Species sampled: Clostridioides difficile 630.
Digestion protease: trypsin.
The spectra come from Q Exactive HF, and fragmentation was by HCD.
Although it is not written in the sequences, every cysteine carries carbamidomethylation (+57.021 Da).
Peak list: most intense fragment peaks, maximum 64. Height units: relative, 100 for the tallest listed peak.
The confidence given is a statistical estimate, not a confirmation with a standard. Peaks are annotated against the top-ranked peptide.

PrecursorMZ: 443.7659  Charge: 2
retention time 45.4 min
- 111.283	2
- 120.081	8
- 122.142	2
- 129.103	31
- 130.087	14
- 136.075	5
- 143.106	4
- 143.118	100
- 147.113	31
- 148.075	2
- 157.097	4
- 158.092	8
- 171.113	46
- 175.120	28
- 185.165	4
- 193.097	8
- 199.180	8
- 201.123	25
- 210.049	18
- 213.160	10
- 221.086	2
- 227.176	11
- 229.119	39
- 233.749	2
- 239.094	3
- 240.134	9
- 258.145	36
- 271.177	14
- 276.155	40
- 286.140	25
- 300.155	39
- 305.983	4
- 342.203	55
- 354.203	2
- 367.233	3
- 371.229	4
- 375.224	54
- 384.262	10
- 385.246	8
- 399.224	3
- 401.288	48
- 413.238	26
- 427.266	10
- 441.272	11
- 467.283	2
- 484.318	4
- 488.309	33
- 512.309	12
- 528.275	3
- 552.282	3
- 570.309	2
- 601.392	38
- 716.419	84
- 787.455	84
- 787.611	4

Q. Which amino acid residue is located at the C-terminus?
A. K = lysine.

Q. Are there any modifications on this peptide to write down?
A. Nope.

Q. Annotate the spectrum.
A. 147.113 = y1, 276.155 = y2, 375.224 = y3, 488.309 = y4, 601.392 = y5, 716.419 = y6, 787.455 = y7, 171.113 = b2, 286.140 = b3, 399.224 = b4, 512.309 = b5, 129.103 = y1-18, 130.087 = y1-17, 143.118 = a2, 258.145 = a3, 371.229 = a4, 185.165 = internal LV-28, 199.180 = internal LL-28, 201.123 = internal DL-28, 213.160 = internal LV, 227.176 = internal LL, 229.119 = internal DL, 300.155 = internal ADL, 342.203 = internal DLL, 413.238 = internal ADLL, 441.272 = internal DLLV

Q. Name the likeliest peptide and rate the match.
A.
1) VADLLVEK (99%)

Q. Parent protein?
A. UDP-N-acetylmuramate--L-alanine ligase (murC, Q181B7), residues 443 to 450.

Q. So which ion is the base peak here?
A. That peak, m/z 143.118, is a2: the first 2 residues (VA), charge 1+, minus CO.